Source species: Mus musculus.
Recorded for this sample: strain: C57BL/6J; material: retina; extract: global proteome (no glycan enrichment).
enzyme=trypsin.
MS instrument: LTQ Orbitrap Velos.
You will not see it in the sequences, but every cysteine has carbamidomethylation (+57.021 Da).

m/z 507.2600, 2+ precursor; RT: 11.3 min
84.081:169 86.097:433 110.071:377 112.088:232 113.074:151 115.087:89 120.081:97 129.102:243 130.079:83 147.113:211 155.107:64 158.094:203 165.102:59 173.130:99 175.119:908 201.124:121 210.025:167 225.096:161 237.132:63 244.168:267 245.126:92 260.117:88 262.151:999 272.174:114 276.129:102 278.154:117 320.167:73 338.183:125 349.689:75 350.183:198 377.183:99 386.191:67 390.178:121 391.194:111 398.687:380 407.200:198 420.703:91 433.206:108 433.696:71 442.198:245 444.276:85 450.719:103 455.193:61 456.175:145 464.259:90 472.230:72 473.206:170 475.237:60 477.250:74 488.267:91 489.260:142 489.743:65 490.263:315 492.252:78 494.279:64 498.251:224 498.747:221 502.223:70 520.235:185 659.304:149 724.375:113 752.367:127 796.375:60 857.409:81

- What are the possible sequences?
  LSHREESR
Certainty: secure, 99%
Other possibilities: n/a

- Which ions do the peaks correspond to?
  y2+ (262.151), y1+ (175.119), immonium L/I (86.097), y6-NH3++ (398.687), immonium H (110.071), y7-NH3++ (442.198), immonium R-NH3 (112.088), precursor-H2O++ (498.251), precursor-NH3++ (498.747), y1-NH3+ (158.094), y6++ (407.200), y4+ (520.235), int SH (225.096), y5-NH3+ (659.304), b6+ (752.367), b3+ (338.183), b2+ (201.124), a6+ (724.375), y3+ (391.194), y7++ (450.719), a2+ (173.130), y2-NH3+ (245.126), b4-NH3+ (477.250), b3-H2O+ (320.167), y4-H2O+ (502.223), b4+ (494.279), y6-NH3+ (796.375)

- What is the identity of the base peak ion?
  The peak at m/z 262.151 comes from y2+, that is, the last 2 residues (SR), charge 1+.